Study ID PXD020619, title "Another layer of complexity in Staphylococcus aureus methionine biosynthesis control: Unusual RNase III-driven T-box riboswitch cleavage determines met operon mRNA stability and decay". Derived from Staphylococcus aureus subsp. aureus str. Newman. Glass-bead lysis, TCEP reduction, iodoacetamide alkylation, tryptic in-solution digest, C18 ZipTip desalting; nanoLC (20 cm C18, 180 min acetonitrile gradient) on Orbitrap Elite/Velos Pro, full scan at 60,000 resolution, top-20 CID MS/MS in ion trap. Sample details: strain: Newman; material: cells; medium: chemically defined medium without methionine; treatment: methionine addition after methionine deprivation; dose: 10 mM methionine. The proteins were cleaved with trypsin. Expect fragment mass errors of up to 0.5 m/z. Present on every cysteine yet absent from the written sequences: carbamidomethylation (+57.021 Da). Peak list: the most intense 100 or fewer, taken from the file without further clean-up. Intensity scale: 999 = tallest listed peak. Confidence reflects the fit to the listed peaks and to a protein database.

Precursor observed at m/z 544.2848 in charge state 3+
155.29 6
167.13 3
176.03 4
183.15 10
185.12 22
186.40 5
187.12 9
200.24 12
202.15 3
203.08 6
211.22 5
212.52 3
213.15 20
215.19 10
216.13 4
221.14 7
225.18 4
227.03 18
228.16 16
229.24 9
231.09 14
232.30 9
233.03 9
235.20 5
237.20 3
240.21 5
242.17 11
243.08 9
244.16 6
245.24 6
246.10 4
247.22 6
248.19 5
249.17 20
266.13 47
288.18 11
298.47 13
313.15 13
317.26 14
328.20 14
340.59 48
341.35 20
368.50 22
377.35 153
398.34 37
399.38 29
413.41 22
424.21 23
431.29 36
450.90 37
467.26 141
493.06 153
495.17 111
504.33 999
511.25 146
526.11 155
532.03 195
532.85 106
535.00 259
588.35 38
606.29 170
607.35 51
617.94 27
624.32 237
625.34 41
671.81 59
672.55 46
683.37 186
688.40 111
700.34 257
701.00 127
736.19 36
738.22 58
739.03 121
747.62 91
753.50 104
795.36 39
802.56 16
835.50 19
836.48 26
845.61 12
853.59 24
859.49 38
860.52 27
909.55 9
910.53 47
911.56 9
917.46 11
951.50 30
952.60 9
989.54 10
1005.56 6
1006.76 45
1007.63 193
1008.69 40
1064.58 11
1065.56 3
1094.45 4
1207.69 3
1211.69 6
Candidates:
1. HQSASIPDDLK(+8.01)FEK(+8.01) (confidence 99%)
Calculated monoisotopic mass: 1629.8333 Da
Precursor error: -0.5 ppm
Explained intensity: 48%
Cleavages seen: 10 of 13
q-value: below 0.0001
Protein: ATP-dependent helicase/nuclease subunit A (addA, A6QFH8)
Taxon: Staphylococcus aureus
Order taken from the database: S3-A4, L10-K11, F12-E13
Interpreted peaks:
m/z 431.29: y3
m/z 795.36: y6
m/z 398.34: y6++
m/z 910.53: y7
m/z 1007.63: y8
m/z 504.33: y8++
m/z 683.37: y12++
m/z 747.62: y13++
m/z 424.21: b4
m/z 511.25: b5
m/z 624.32: b6
m/z 836.48: b8
m/z 951.50: b9
m/z 739.03: b13++
m/z 606.29: b6-H2O
m/z 467.26: b9-H2O++
m/z 625.34: b6 iso1
m/z 911.56: y7 iso1
m/z 952.60: b9 iso1
m/z 1008.69: y8 iso1